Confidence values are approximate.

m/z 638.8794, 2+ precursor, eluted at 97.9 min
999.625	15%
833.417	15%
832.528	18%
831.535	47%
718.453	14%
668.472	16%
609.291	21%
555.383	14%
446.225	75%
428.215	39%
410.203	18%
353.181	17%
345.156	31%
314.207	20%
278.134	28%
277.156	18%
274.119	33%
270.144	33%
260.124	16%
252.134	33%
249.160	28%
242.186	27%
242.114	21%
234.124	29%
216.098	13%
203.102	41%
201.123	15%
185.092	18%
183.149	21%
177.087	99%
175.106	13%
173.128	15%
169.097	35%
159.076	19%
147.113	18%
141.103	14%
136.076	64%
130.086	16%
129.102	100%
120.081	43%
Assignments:
177.09: y2
278.13: y3
446.23: y5
609.29: y6
242.19: b2
555.38: b5
668.47: b6
831.54: b7
999.63: b9
159.08: y2-H2O
260.12: y3-H2O
428.22: y5-H2O
141.10: PA-CO internal
169.10: PA internal
173.13: LS-CO internal
175.11: TT-CO internal
185.09: TT-H2O internal
201.12: LS internal
203.10: TT internal
249.16: LY-CO internal
252.13: PAT-H2O internal
270.14: PAT internal
277.16: LY internal
314.21: LSI internal
136.08: Imm-Y
Best candidate: LKLSILYPATTG
ID confidence: secure, 99%
PTMs: none | Molecular formula: C60H101N13O17 | Calculated monoisotopic mass: 1275.7438 Da | Share of listed intensity explained: 65% | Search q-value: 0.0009 | Protein: Thioredoxin domain-containing protein (NEMVEDRAFT_v1g234225, A7RMT9) | Protein positions: 142-153 | Measured neutral mass: 1275.744 Da | Cleavage: one end was not made by the enzyme | Residues the ladder does not order: L1-K2, L3-I5, P8-A9, T11-G12

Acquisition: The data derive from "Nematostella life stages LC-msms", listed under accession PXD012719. Derived from Nematostella vectensis. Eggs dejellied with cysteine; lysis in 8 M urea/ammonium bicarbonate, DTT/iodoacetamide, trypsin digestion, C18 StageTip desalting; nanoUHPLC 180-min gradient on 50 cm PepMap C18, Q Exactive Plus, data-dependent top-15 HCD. Enzyme used for proteolysis: trypsin. Fragmentation | HCD.